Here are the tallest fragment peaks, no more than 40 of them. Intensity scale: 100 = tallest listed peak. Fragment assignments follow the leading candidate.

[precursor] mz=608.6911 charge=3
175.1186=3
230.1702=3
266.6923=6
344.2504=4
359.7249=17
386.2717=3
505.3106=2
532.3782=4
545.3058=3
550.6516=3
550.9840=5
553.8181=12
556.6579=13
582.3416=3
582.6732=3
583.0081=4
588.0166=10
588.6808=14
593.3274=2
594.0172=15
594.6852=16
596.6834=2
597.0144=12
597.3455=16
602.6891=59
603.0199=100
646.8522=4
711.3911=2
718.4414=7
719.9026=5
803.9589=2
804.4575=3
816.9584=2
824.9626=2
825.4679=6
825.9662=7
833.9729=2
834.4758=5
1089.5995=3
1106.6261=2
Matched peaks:
mz,ion
175.1186,y1 +R
532.3782,y2 +K[+229.1629]
266.6923,y2++
718.4414,y4 +GE
359.7249,y4++
593.3274,y9++
719.9026,y11++ +PR
386.2717,b1 +[+229.1629]-R
1106.6261,b8
553.8181,b8++
646.8522,b10++ +GE
711.3911,y11-NH3++
1089.5995,b8-NH3
545.3058,b8-NH3++
816.9584,b11-NH3++
602.6891,precursor-H2O+++
603.0199,precursor-NH3+++
230.1702,intact tag
Candidates:
- [+229.1629]-RPRPTPGDGEK[+229.1629]R - probable, 90%
Precursor mass error: -0.9 ppm; Explained intensity: 62%; Bond coverage: 5 of 11; Protein: PHD finger protein 23 (PHF23, Q9BUL5); Residues: 201-212; Measured neutral mass: 1823.051 Da; Order taken from the database: P2-R3, P4-D8, G9-E10

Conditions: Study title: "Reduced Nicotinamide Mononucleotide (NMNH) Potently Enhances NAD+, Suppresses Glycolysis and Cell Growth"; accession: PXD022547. The biological source of the sample is Homo sapiens. The sample: material: cultured cells. Proteolytic enzyme: trypsin. The peptide ions were fragmented by HCD; the mass spectrometer was Orbitrap Fusion Lumos.